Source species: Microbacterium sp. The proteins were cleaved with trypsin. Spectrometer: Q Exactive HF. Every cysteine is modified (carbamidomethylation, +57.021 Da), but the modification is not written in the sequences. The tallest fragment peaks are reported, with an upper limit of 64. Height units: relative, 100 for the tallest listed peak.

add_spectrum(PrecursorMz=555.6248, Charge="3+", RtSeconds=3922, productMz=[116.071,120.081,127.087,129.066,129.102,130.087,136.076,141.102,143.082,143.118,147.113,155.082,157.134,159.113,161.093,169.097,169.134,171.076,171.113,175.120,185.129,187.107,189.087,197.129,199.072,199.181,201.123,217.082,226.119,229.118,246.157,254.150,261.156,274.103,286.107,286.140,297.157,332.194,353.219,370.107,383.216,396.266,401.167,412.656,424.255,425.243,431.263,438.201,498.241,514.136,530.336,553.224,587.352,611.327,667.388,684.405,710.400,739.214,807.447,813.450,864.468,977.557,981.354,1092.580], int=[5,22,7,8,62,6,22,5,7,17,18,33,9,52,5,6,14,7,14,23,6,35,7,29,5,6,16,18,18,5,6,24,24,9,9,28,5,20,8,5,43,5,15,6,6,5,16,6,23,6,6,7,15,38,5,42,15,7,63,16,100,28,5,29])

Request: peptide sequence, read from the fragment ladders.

The precursor appears at m/z 555.6248 with charge 3+; its neutral mass is 1663.853 Da.

The y ions, taken from the C-terminus, build up from water plus a proton (19.018):
y1 175.120: +156.102 = R
y2 246.157: +71.037 = A
y3 383.216: +137.059 = H
y4 498.241: +115.025 = D
y5 611.327: +113.086 = L/I
y6 710.400: +99.073 = V
y7 807.447: +97.047 = P
y8 864.468: +57.021 = G
y9 977.557: +113.089 = L/I
y10 1092.580: +115.023 = D
Remaining mass between the last y ion and MH+: 572.28 = a gap, left open

These steps get as far as [572.28]DLGPVLDHAR, leaving the gaps open. I and L are not distinguished.

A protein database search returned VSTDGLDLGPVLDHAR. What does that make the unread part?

VSTDGL weighs 572.281, for the gap of 572.28.
Whole peptide: calculated 1663.853 Da, measured 1663.853.

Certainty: high
Fragment annotation:
ion	m/z
GP-CO internal	127.09
GL-CO internal	143.12
GP internal	155.08
a2	159.11
ST-CO internal	161.09
b2-H2O	169.10
PV-CO internal	169.13
ST-H2O internal	171.08
GL internal	171.11
y1	175.12
b2	187.11
ST internal	189.09
PV internal	197.13
TD-H2O internal	199.07
LD-CO internal	201.12
TD internal	217.08
LD internal	229.12
y2	246.16
GPV internal	254.15
TDG internal	274.10
DGL internal	286.14
y5-H2O^2	297.16
y3	383.22
DGLD internal	401.17
PVLD internal	425.24
y4	498.24
y5	611.33
y6	710.40
y7	807.45
y8	864.47
y9	977.56
y10	1092.58